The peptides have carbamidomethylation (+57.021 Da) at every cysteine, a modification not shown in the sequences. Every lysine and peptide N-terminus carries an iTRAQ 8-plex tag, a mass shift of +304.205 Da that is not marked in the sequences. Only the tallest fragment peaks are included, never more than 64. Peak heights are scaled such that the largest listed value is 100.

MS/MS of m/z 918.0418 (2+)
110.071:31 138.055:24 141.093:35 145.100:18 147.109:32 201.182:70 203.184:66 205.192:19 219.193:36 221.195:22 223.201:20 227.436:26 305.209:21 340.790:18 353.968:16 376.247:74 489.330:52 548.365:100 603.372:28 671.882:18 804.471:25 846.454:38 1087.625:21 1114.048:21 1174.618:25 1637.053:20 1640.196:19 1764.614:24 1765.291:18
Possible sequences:
1. ALNEGGLQSIPK 99%
PTMs: only the fixed ones
Monoisotopic mass: 1834.0774 Da
Error: -4.5 ppm
Bond coverage: 6 of 11
Precursor neutral mass: 1834.069 Da
Order taken from the database: E4-G6, L7-S9, P11-K12
Fragment assignments: [(305.209, "tag ion"), (376.247, "b1"), (489.330, "b2"), (548.365, "y2"), (603.372, "b3"), (846.454, "b6"), (1174.618, "b9")]

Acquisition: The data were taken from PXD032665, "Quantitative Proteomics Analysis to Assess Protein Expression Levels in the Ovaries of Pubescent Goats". Sampled organism(s): Capra hircus. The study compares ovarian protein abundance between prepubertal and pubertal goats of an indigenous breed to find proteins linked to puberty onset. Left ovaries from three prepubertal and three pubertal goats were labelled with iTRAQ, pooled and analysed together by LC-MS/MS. Experimental condition: strain: Anhui white goat; material: ovary; itraq mix: prepubertal and pubertal ovaries. The digesting enzyme was trypsin. The peptides were measured on Q Exactive HF.